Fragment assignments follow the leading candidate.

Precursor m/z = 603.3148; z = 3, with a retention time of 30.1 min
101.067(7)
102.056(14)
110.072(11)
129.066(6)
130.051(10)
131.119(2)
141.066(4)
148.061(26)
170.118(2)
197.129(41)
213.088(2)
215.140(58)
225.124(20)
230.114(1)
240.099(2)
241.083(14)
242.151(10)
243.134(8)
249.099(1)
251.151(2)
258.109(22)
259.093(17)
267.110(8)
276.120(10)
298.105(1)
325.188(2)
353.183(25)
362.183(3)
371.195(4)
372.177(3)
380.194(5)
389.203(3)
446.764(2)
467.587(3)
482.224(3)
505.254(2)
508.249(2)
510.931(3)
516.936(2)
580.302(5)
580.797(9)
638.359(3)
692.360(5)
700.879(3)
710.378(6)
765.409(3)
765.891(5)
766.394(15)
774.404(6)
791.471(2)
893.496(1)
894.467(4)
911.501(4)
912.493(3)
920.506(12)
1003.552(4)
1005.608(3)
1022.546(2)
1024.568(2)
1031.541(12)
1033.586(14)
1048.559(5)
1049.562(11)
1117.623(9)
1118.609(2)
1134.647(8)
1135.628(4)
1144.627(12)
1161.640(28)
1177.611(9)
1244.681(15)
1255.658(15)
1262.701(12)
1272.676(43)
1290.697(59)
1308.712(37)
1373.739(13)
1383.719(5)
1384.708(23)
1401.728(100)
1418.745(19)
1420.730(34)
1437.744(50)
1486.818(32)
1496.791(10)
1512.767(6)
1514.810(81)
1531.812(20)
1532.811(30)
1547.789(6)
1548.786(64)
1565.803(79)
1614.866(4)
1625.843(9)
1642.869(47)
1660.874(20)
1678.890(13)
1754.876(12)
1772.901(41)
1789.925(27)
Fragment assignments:
- y1, 148.06
- y2, 276.12
- y3, 389.20
- y11, 1308.71
- y12, 1437.74
- y13, 1565.80
- y14, 1678.89
- b2, 243.13
- b3, 371.20
- b11, 1290.70
- b12²⁺, 710.38
- b13, 1532.81
- b14, 1660.87
- y1-H2O, 130.05
- y2-H2O, 258.11
- y2-NH3, 259.09
- y3-NH3, 372.18
- y12-NH3, 1420.73
- y13-H2O, 1547.79
- y13-NH3, 1548.79
- y13-H2O²⁺, 774.40
- b2-H2O, 225.12
- b3-H2O, 353.18
- b4-H2O, 482.22
- b7-H2O, 766.39
- b9-H2O, 1022.55
- b10-H2O, 1135.63
- b11-H2O, 1272.68
- b12-H2O, 1401.73
- b13-H2O, 1514.81
- b14-H2O, 1642.87
- a1, 102.06
- a2, 215.14
- a11, 1262.70
- internal-GA, 129.07
- internal-LQ, 242.15
- internal-HE-H2O, 249.10
- internal-LH, 251.15
- internal-HE, 267.11
- internal-LHE-H2O, 362.18
- internal-LHE, 380.19
- internal-HELQ, 508.25
- imm H, 110.07
Potential peptides:
* ELQEGARQKLHELQE | very high
Error: +0.1 ppm; Matched intensity: 65%; From protein: Apolipoprotein A-I (APOA1, P02647); Location: 149-163; Neutral mass: 1806.923 Da; Residues whose order the peaks leave open: G5-H11

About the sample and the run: The sample was prepared from Homo sapiens. Conditions of this sample: material: serum. Which protease was used? None; the peptides were measured undigested. The instrument used was Q Exactive.